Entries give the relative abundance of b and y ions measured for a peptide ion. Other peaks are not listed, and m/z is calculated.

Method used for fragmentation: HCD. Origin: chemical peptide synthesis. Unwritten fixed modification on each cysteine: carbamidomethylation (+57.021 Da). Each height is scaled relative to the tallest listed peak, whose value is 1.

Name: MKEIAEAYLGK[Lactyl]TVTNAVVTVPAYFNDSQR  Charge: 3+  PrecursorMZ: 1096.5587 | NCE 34
```text
1. 175.1190   0.26 [y1+]
2. 260.1427   0.05 [b2+]
3. 389.1853   0.04 [b3+]
4. 390.2096   0.19 [y3+]
5. 502.2694   0.08 [b4+]
6. 549.2542   0.05 [y9++]
7. 573.3065   0.05 [b5+]
8. 766.3478   0.09 [y6+]
9. 896.9611   0.10 [b16++]
10. 929.4112   0.08 [y7+]
11. 936.4495   0.07 [b8+]
12. 1049.5336   0.06 [b9+]
13. 1097.5011   1.00 [y9+]
14. 1297.6172   0.30 [y11+]
15. 1396.6855   0.19 [y12+]
16. 1495.7540   0.07 [y13+]
```

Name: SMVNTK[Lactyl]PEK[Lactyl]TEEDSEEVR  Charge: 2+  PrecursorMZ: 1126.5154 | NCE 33
```text
1. 175.1190   0.06 [y1+]
2. 219.0798   0.16 [b2+]
3. 274.1874   0.07 [y2+]
4. 318.1482   0.05 [b3+]
5. 403.2299   0.04 [y3+]
6. 432.1911   0.03 [b4+]
7. 533.2388   0.06 [b5+]
8. 619.3046   0.18 [y5+]
9. 733.3549   0.03 [b6+]
10. 734.3315   0.09 [y6+]
11. 760.3416   0.06 [y12++]
12. 860.3996   0.03 [y13++]
13. 863.3741   0.08 [y7+]
14. 992.4167   0.08 [y8+]
15. 1093.4644   0.13 [y9+]
16. 1293.5804   0.09 [y10+]
17. 1422.6230   0.03 [y11+]
18. 1519.6758   1.00 [y12+]
19. 1719.7919   0.04 [y13+]
```

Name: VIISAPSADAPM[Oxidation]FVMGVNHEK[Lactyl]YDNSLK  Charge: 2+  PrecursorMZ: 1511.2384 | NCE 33
```text
1. 213.1598   1.00 [b2+]
2. 326.2438   0.39 [b3+]
3. 413.2758   0.33 [b4+]
4. 461.2718   0.33 [y4+]
5. 576.2988   0.19 [y5+]
6. 939.4782   0.17 [y7+]
7. 1068.5208   0.17 [y8+]
8. 1319.6227   0.19 [y10+]
9. 1475.7125   0.22 [y12+]
```

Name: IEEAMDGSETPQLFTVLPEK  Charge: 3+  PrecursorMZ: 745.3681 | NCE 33
```text
1. 147.1128   0.31 [y1+]
2. 243.1339   0.48 [b2+]
3. 276.1554   0.10 [y2+]
4. 372.1765   0.19 [b3+]
5. 373.2082   1.00 [y3+]
6. 443.2137   0.10 [b4+]
7. 486.2922   0.29 [y4+]
8. 574.2542   0.07 [b5+]
9. 585.3607   0.09 [y5+]
10. 586.3397   0.16 [y10++]
11. 686.4083   0.29 [y6+]
12. 833.3345   0.06 [b8+]
13. 833.4767   0.41 [y7+]
14. 946.5608   0.31 [y8+]
15. 1063.4248   0.11 [b10+]
16. 1074.6194   0.07 [y9+]
17. 1171.6721   0.30 [y10+]
```

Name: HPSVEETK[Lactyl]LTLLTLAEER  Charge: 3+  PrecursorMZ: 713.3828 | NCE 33
```text
1. 175.1190   0.28 [y1+]
2. 235.1190   0.24 [b2+]
3. 304.1616   0.22 [y2+]
4. 433.2041   0.17 [y3+]
5. 490.7378   0.12 [b8++]
6. 504.2412   0.40 [y4+]
7. 547.2798   0.07 [b9++]
8. 550.2620   0.05 [b5+]
9. 597.8037   0.15 [b10++]
10. 617.3253   0.34 [y5+]
11. 654.3457   0.03 [b11++]
12. 679.3046   0.10 [b6+]
13. 718.3730   1.00 [y6+]
14. 780.3522   0.21 [b7+]
15. 831.4570   0.91 [y7+]
16. 944.5411   0.36 [y8+]
17. 980.4683   0.32 [b8+]
18. 1045.5887   0.54 [y9+]
19. 1093.5524   0.17 [b9+]
20. 1158.6729   0.11 [y10+]
21. 1194.6001   0.14 [b10+]
22. 1307.6842   0.05 [b11+]
```

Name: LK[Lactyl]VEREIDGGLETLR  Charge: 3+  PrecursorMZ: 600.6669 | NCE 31
```text
1. 175.1190   0.75 [y1+]
2. 259.6503   0.02 [y4++]
3. 314.2074   0.65 [b2+]
4. 316.1923   0.02 [y5++]
5. 349.7134   0.04 [b5++]
6. 389.2507   0.14 [y3+]
7. 413.2758   0.04 [b3+]
8. 414.2347   0.01 [b6++]
9. 470.7767   0.05 [b7++]
10. 518.2933   0.11 [y4+]
11. 528.2902   0.11 [b8++]
12. 551.7906   0.03 [y10++]
13. 556.8010   0.07 [b9++]
14. 585.3117   0.04 [b10++]
15. 629.8411   0.13 [y11++]
16. 631.3774   0.02 [y5+]
17. 694.3624   0.16 [y12++]
18. 706.3750   0.10 [b12++]
19. 743.8966   1.00 [y13++]
20. 745.4203   0.81 [y7+]
21. 827.4622   0.18 [b6+]
22. 843.9547   0.26 [y14++]
23. 860.4472   0.19 [y8+]
24. 940.5462   0.09 [b7+]
25. 973.5313   0.37 [y9+]
26. 1055.5731   0.06 [b8+]
27. 1102.5739   0.01 [y10+]
28. 1169.6161   0.06 [b10+]
29. 1411.7427   0.01 [b12+]
```

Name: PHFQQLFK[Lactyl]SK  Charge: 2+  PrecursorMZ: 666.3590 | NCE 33
```text
1. 147.1128   0.10 [y1+]
2. 234.1448   0.34 [y2+]
3. 235.1190   1.00 [b2+]
4. 382.1874   0.10 [b3+]
5. 434.2609   0.26 [y3+]
6. 510.2459   0.06 [b4+]
7. 549.7902   0.01 [b8++]
8. 581.3293   0.19 [y4+]
9. 617.8326   0.45 [y9++]
10. 638.3045   0.08 [b5+]
11. 694.4134   0.13 [y5+]
12. 751.3886   0.11 [b6+]
13. 822.4720   0.10 [y6+]
14. 898.4570   0.11 [b7+]
15. 950.5306   0.22 [y7+]
16. 1097.5990   0.59 [y8+]
17. 1185.6051   0.02 [b9+]
18. 1234.6578   0.04 [y9+]
```

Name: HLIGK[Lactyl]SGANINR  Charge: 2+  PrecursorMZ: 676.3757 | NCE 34
```text
1. 175.1190   0.44 [y1+]
2. 251.1503   0.75 [b2+]
3. 289.1619   0.04 [y2+]
4. 364.2343   0.12 [b3+]
5. 621.3719   0.04 [b5+]
6. 644.3475   0.09 [y6+]
7. 731.3795   0.23 [y7+]
8. 931.4955   0.08 [y8+]
9. 988.5170   0.61 [y9+]
10. 1101.6011   1.00 [y10+]
11. 1214.6852   0.24 [y11+]
```

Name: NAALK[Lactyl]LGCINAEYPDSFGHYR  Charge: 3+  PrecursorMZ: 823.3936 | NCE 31
```text
1. 175.1190   1.00 [y1+]
2. 186.0873   0.77 [b2+]
3. 257.1244   0.77 [b3+]
4. 338.1823   0.15 [y2+]
5. 342.2080   0.05 [b6++]
6. 370.2085   0.15 [b4+]
7. 441.1987   0.09 [y7++]
8. 489.7250   0.07 [y8++]
9. 507.2761   0.16 [b9++]
10. 532.2626   0.11 [y4+]
11. 570.3246   0.20 [b5+]
12. 571.2567   0.07 [y9++]
13. 679.3311   0.11 [y5+]
14. 683.4086   0.06 [b6+]
15. 766.3631   0.36 [y6+]
16. 881.3900   0.14 [y7+]
17. 900.4608   0.05 [b8+]
18. 968.9591   0.05 [b17++]
19. 978.4428   0.72 [y8+]
20. 1013.5448   0.06 [b9+]
21. 1127.5878   0.02 [b10+]
22. 1141.5061   0.36 [y9+]
23. 1270.5487   0.09 [y10+]
24. 1341.5858   0.12 [y11+]
25. 1455.6288   0.15 [y12+]
26. 1568.7129   0.03 [y13+]
```

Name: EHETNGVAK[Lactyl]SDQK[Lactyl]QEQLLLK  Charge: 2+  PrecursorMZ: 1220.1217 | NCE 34
```text
1. 147.1128   0.14 [y1+]
2. 260.1969   0.31 [y2+]
3. 267.1088   1.00 [b2+]
4. 373.2809   0.21 [y3+]
5. 396.1514   0.53 [b3+]
6. 486.3650   0.17 [y4+]
7. 497.1991   0.14 [b4+]
8. 611.2420   0.09 [b5+]
9. 614.4236   0.10 [y5+]
10. 668.2634   0.17 [b6+]
11. 743.4662   0.18 [y6+]
12. 767.3318   0.40 [b7+]
13. 838.3690   0.19 [b8+]
14. 871.5247   0.12 [y7+]
15. 1038.4851   0.13 [b9+]
16. 1401.7584   0.18 [y11+]
17. 1672.9116   0.09 [y13+]
```